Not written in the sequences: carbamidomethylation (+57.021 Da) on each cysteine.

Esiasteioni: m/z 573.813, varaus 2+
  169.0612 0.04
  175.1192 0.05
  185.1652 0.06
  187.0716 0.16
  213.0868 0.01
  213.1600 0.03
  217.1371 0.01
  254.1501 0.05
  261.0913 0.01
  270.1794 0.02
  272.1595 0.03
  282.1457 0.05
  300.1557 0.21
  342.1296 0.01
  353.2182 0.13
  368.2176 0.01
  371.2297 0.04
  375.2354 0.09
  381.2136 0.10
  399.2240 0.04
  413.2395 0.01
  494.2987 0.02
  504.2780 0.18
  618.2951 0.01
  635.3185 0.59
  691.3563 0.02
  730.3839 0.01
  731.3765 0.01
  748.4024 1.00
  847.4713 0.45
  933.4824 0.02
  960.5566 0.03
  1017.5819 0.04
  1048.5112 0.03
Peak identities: {"y1 +R": 175.12, "y3 +SL": 375.24, "y4 +E": 504.28, "y5 +M": 635.32, "y6 +L": 748.40, "y7 +V": 847.47, "y8 +L": 960.56, "y9 +G": 1017.58, "b2 +EG": 187.07, "b3 +L": 300.16, "b4 +V": 399.22, "y5-17": 618.30, "y6-17": 731.38, "b2-18": 169.06, "b3-18": 282.15, "b4-18": 381.21, "b5-18": 494.30, "a3": 272.16, "a4": 371.23, "LV-28 internal": 185.17, "LV internal": 213.16, "ME internal": 261.09, "GLV internal": 270.18}
Likeliest peptide: EGLVLMESLR - near certain, 99%
Modified residues: none
Formula: C49H87N13O16S
Theoretical neutral mass: 1145.6114 Da
Share of listed intensity explained: 91%
Backbone bonds with an ion: 8 of 9
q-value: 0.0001
Protein's organism: Trichoplusia ni

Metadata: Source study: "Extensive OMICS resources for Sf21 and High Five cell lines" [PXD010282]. Species listed for the study: Spodoptera frugiperda and Trichoplusia ni. enzyme=trypsin. Multiply charged fragments may be listed at their singly charged m/z, since the data were charge-deconvoluted.